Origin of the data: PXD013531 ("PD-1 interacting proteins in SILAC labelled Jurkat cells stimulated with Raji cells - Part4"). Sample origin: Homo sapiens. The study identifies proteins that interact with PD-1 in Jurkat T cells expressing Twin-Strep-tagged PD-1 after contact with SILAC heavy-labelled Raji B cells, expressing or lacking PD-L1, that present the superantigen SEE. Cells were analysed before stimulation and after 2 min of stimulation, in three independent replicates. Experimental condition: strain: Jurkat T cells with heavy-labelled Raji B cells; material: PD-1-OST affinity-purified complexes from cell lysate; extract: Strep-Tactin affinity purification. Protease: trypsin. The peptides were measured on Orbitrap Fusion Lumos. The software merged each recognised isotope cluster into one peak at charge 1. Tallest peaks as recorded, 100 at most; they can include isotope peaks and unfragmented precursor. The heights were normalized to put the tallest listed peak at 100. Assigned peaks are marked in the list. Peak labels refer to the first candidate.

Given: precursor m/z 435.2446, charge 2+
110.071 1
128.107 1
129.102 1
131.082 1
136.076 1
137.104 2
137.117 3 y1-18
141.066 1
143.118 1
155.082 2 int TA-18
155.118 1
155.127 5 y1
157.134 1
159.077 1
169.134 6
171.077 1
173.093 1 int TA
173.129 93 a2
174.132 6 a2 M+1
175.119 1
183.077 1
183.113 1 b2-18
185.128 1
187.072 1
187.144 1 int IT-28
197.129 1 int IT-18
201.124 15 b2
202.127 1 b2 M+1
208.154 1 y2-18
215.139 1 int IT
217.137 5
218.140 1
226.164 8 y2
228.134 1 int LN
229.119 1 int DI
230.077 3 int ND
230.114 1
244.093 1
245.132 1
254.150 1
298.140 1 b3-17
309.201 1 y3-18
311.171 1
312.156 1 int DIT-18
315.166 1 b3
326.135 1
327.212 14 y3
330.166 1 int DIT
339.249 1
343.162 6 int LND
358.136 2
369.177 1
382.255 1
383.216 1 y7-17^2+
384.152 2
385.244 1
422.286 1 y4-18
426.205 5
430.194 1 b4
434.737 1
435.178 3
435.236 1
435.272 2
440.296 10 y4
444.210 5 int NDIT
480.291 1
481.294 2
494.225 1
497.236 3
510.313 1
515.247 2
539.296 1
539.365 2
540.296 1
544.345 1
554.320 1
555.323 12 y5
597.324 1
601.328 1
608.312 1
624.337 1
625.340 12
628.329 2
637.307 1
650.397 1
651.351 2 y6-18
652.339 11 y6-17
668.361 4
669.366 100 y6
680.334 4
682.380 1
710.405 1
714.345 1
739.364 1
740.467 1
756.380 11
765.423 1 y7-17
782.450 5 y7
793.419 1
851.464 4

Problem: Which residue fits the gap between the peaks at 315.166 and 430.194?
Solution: Gap: 115.028 | Match: aspartate (D) | Residue mass: 115.027

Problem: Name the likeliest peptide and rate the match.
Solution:
  SLNDITAK[+8.0142] [near certain]